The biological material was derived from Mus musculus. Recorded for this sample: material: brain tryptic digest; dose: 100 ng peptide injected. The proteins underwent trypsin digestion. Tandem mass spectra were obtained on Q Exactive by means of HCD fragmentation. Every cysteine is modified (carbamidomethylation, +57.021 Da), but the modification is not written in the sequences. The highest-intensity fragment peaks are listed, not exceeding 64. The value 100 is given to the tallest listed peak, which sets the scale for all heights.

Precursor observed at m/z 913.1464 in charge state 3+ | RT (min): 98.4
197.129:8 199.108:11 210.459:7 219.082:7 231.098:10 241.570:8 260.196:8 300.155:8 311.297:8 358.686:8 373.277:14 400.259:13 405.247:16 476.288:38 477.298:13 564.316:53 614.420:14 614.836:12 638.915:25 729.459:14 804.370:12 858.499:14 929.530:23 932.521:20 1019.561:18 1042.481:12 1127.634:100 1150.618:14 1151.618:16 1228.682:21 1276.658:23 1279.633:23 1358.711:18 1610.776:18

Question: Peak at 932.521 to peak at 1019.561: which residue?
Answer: Measured gap 87.040 versus residue mass 87.032: a match to serine (S).

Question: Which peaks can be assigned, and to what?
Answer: 1127.63 [y10]; 564.32 [y10²⁺]; 476.29 [b5]; 1276.66 [y23-NH3²⁺]; 929.53 [y8]; 1279.63 [b12]; 1228.68 [y11]; 932.52 [b9]; 1019.56 [b10]; 1610.78 [b15]; 1151.62 [b11 iso1]; 405.25 [int(PPPL)]; 1150.62 [b11]; 614.42 [y5]; 373.28 [y3]; 729.46 [y6]; 858.50 [y7]; 614.84 [y11²⁺]; 199.11 [int(TP)]; 231.10 [int(ET)]; 300.16 [int(TPT)]; 197.13 [int(PV)]; 260.20 [y2]

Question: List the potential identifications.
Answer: APPPLPPVYSMETETPTAEDIQLLK
Probability correct: 99%

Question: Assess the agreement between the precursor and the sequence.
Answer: The m/z calculates to 913.1383, so the error is +8.8 ppm.

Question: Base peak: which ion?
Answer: m/z 1127.634, ion y10, the last 10 residues (PTAEDIQLLK), charge 1+.

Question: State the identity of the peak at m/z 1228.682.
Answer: m/z 1228.682 is labelled y11, which refers to the last 11 residues (TPTAEDIQLLK), charge 1+.

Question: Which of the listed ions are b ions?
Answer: b5, b9, b10, b11, b12 and b15.